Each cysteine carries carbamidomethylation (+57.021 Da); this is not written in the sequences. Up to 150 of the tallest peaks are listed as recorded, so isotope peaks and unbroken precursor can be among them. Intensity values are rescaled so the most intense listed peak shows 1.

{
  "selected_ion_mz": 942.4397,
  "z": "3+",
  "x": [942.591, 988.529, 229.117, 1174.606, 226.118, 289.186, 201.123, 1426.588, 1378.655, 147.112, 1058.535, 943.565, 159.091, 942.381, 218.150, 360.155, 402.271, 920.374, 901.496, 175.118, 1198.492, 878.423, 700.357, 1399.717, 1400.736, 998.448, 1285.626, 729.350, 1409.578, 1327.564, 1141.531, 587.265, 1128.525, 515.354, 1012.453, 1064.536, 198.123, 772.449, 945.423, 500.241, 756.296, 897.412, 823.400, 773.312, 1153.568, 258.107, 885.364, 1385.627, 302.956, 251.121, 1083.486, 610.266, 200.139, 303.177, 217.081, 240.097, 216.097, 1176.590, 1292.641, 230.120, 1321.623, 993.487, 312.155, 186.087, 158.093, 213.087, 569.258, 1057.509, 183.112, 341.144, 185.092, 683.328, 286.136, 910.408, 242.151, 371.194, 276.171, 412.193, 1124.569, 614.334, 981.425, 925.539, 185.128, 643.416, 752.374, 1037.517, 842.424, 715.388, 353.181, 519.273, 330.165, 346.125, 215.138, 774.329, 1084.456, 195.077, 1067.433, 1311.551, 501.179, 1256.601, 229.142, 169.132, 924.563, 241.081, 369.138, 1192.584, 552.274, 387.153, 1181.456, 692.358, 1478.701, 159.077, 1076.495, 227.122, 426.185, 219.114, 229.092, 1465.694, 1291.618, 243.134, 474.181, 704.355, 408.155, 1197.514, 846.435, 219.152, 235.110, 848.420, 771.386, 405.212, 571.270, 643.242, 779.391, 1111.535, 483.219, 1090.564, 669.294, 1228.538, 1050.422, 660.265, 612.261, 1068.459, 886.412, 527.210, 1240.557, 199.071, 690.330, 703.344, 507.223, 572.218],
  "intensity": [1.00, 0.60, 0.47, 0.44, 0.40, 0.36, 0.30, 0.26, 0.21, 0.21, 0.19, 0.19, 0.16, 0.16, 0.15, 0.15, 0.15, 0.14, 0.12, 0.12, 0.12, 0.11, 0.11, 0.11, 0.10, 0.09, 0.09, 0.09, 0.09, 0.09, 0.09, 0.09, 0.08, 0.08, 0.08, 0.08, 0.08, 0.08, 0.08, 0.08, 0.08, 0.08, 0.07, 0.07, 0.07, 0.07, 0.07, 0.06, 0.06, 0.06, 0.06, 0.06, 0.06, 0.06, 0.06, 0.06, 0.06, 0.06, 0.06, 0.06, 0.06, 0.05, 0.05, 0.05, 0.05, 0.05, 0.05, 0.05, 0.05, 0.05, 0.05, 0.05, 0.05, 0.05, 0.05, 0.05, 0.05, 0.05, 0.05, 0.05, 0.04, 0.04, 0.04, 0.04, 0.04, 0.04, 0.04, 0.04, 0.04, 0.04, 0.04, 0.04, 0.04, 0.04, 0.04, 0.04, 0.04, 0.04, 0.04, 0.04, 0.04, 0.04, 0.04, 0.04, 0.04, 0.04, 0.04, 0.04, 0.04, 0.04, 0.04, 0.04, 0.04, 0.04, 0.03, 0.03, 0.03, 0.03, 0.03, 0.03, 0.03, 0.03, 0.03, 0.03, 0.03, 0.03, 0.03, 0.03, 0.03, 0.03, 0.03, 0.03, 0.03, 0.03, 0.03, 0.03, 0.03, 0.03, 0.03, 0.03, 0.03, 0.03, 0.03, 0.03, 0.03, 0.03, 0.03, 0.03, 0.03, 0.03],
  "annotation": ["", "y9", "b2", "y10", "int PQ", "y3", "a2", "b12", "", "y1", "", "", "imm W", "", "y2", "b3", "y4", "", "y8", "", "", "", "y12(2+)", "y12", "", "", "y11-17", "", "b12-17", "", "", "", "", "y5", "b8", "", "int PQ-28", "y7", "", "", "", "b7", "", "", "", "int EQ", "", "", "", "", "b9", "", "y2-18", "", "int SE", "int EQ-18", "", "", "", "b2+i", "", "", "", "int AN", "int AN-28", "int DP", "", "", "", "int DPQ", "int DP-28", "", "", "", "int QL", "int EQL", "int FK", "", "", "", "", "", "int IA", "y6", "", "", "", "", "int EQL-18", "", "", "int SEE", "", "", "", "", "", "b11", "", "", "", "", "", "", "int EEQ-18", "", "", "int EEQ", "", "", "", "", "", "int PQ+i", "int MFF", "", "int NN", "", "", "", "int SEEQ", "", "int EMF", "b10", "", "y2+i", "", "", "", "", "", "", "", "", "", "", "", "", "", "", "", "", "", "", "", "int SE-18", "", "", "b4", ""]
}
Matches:
* VEMFFKDDANNDPQWSEEQLIAAK | 0.99
Mods: none
Molecular formula: C125H185N31O42S
Mass error: -1.5 ppm
Explained intensity: 48%
Order not shown by the fragments: V1-E2, F5-D7, P13-Q14

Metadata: The analysed material came from Cricetulus griseus. The sample: strain: CHO cells; material: cells; extract: membrane fraction. Proteins were cut into peptides with trypsin. The instrument used was Q Exactive HF. The software merged each recognised isotope cluster into one peak at charge 1.